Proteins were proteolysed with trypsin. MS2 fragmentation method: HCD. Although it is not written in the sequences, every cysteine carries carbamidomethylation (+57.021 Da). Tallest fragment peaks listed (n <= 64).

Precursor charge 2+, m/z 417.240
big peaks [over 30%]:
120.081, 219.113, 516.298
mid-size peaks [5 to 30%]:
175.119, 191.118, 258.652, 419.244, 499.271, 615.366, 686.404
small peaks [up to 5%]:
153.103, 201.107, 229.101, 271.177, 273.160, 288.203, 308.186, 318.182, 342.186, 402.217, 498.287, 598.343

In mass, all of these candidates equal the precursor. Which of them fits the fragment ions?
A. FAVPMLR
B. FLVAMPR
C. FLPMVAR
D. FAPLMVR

Selected: A, FAVPMLR. Compare the matched b and y ions: 10 for A, 2 for B, 2 for C and 5 for D.

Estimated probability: 0.99
What each peak is:
m/z 175.12: y1+
m/z 288.20: y2+
m/z 419.24: y3+
m/z 516.30: y4+
m/z 258.65: y4++
m/z 615.37: y5+
m/z 308.19: y5++
m/z 686.40: y6+
m/z 219.11: b2+
m/z 318.18: b3+
m/z 271.18: y2-NH3+
m/z 402.22: y3-NH3+
m/z 498.29: y4-H2O+
m/z 499.27: y4-NH3+
m/z 598.34: y5-NH3+
m/z 191.12: a2+
m/z 201.11: int. PM-CO
m/z 229.10: int. PM
m/z 342.19: int. PML
m/z 120.08: Imm-F